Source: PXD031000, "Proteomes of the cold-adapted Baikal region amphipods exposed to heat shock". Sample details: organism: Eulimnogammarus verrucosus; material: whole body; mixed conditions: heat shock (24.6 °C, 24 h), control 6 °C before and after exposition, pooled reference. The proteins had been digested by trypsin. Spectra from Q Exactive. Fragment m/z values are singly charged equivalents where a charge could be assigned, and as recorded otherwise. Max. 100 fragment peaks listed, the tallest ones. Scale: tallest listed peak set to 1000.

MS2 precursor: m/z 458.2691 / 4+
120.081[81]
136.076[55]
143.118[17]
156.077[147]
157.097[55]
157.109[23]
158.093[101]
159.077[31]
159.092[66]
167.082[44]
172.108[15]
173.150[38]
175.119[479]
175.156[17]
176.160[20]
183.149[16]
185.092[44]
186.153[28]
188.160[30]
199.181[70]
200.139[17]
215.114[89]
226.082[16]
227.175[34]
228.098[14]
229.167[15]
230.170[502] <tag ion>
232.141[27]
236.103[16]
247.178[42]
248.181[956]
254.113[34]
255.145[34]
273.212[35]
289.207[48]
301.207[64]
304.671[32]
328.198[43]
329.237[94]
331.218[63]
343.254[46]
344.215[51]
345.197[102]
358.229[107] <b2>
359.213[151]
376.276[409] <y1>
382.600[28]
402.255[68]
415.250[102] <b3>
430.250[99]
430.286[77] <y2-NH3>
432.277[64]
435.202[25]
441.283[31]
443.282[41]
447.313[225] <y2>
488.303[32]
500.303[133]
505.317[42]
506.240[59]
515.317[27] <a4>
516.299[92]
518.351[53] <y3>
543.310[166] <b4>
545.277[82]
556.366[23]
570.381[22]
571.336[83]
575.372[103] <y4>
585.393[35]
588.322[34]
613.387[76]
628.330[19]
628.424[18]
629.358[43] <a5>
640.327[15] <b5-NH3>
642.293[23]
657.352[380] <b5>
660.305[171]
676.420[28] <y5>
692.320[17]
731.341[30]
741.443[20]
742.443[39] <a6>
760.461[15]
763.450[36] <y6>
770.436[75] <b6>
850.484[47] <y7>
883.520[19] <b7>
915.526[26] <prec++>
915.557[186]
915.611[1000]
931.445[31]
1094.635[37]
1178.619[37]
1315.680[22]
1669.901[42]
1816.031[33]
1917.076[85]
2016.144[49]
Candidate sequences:
* (+229.16)-GAGQNIIPSSTGAAK(+229.16) [99%]
Modified residues: a TMT 6/10/11-plex tag on the N-terminus and a TMT 6/10/11-plex tag on K15
Monoisotopic mass: 1829.0413 Da
Error: +3.3 ppm